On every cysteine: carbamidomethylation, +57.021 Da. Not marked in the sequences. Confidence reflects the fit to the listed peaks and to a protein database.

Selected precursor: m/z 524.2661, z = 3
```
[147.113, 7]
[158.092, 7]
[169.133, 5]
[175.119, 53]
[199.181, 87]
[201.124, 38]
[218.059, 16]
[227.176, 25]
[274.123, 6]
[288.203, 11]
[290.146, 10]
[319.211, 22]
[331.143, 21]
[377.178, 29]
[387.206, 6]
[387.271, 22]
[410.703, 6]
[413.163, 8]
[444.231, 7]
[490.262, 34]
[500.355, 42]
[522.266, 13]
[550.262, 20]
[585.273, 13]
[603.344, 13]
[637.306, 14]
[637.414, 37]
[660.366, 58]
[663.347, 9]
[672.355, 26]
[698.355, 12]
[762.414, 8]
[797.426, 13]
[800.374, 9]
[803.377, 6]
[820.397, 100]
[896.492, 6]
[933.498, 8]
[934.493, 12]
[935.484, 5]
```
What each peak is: y1 +K at 147.113; y6 at 672.355; y8 +YV at 934.493; b6 at 637.306; b7 +Y at 800.374
Shortlist:
- HTGPPFYVPDAELK, very likely
Monoisotopic mass: 1569.7827 Da; Matched intensity: 8%; Bonds covered: 4 of 13; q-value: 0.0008; Neutral mass: 1569.776 Da
Probable second peptide in the scan: LLCGLLSDR/2 at m/z 523.79, with y1 at 175.119; b2 at 227.176; y2 at 290.146; y3 at 377.178; b3 at 387.206; b4 at 444.231; y4 at 490.262; y5 at 603.344; y6 at 660.366; y7 at 820.397

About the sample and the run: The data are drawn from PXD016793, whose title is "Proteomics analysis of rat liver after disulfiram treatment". Sample: Rattus norvegicus. Sample conditions: strain: Sprague-Dawley; material: liver; treatment: none (standard diet alone); dose: 0 mg/kg body weight; medium: standard diet; time: 12 weeks. Proteins were digested with trypsin. Spectra from Q Exactive, fragmentation method HCD.